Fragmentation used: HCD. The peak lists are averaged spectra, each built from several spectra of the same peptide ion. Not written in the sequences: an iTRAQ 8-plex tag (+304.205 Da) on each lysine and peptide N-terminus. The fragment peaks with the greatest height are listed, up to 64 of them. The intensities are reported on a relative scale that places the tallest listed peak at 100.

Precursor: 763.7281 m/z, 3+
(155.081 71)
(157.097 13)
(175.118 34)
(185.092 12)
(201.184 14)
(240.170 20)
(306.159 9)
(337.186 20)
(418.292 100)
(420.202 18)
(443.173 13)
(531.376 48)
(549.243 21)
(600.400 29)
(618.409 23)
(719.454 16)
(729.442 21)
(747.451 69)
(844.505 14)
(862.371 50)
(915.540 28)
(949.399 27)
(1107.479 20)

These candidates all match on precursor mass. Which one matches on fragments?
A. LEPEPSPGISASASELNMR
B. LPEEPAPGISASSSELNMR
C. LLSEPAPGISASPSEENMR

C fits best. Ion types: b and y; matched: 4 for A, 4 for B and 13 for C.

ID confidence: 99%
Marked peaks:
175.118	y1+ +R
306.159	y2+ +M
420.202	y3+ +N
549.243	y4+ +E
862.371	y7+ +PSE
949.399	y8+ +S
1107.479	y10+ +SA
418.292	b1+ +L
531.376	b2+ +L
618.409	b3+ +S
747.451	b4+ +E
844.505	b5+ +P
915.540	b6+ +A
600.400	b3-H2O+
729.442	b4-H2O+
719.454	a4+
155.081	int. PG
157.097	int. SP-CO
185.092	int. SP
443.173	int. PSEE